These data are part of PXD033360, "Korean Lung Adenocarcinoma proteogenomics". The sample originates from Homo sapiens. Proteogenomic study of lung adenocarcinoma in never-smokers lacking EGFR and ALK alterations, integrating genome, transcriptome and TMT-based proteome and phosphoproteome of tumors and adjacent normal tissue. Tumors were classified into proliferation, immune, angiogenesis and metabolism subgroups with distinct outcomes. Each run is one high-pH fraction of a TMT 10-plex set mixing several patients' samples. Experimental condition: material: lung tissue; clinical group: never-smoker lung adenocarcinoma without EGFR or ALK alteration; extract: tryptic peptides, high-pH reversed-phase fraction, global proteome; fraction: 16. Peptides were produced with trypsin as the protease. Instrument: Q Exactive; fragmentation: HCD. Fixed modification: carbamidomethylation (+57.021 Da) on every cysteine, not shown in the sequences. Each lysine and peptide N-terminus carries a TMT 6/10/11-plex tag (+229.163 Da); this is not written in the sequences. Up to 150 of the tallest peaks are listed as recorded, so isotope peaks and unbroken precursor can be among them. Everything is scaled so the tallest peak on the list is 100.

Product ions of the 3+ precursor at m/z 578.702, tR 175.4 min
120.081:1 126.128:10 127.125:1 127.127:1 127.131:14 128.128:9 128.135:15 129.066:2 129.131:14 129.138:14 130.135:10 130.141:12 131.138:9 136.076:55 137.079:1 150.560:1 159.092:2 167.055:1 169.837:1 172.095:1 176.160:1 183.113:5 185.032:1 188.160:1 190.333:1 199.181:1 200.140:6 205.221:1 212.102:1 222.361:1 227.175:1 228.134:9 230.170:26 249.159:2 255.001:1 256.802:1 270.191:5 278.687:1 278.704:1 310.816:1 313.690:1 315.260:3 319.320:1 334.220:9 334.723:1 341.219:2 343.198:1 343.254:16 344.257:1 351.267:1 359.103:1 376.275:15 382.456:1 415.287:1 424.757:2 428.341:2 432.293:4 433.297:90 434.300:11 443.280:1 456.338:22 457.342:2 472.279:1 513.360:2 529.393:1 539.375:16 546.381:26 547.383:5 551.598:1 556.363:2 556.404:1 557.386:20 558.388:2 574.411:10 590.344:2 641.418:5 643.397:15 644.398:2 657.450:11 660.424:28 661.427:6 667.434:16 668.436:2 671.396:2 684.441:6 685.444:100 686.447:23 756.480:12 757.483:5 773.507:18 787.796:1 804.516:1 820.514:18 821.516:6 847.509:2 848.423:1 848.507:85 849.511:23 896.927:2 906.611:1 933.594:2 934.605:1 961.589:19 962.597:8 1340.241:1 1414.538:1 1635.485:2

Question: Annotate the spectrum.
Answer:
| m/z | ion |
|---|---|
| 376.275 | y(1) |
| 433.297 | y(2) |
| 546.381 | y(3) |
| 660.424 | y(4) |
| 773.507 | y(5) |
| 343.254 | b(1) |
| 456.338 | b(2) |
| 557.386 | b(3) |
| 685.444 | b(4) |
| 848.507 | b(5) |
| 961.589 | b(6) |
| 415.287 | y(2)-H2O |
| 643.397 | y(4)-NH3 |
| 756.480 | y(5)-NH3 |
| 539.375 | b(3)-H2O |
| 667.434 | b(4)-H2O |
| 315.260 | a(1) |
| 428.341 | a(2) |
| 529.393 | a(3) |
| 657.450 | a(4) |
| 820.514 | a(5) |
| 933.594 | a(6) |
| 199.181 | int. IL-CO |
| 200.140 | int. LN-CO |
| 227.175 | int. IL |
| 228.134 | int. LN |
| 341.219 | int. ILN |
| 343.198 | int. LTQ |
| 136.076 | imm(Y) |
| 230.170 | whole tag |
| 126.128 | reporter ion |
| 127.125 | reporter ion |
| 127.127 | reporter ion |
| 127.131 | reporter ion |
| 128.128 | reporter ion |
| 128.135 | reporter ion |
| 129.131 | reporter ion |
| 129.138 | reporter ion |
| 130.135 | reporter ion |
| 130.141 | reporter ion |
| 131.138 | reporter ion |
| 137.079 | imm(Y) isotope |
| 344.257 | b(1) isotope |
| 434.300 | y(2) isotope |
| 457.342 | b(2) isotope |
| 547.383 | y(3) isotope |
| 558.388 | b(3) isotope |
| 644.398 | y(4)-NH3 isotope |
| 661.427 | y(4) isotope |
| 668.436 | b(4)-H2O isotope |
| 686.447 | b(4) isotope |
| 757.483 | y(5)-NH3 isotope |
| 821.516 | a(5) isotope |
| 849.511 | b(5) isotope |
| 934.605 | a(6) isotope |
| 962.597 | b(6) isotope |

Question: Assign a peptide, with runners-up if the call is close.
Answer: LLTQYILNLGK
Estimated confidence: 99%
Other candidates: none close

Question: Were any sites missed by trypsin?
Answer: None were missed.

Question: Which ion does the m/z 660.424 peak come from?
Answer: Ion: y(4). m/z: 660.424. Corresponds to the last 4 residues (NLGK), charge 1+.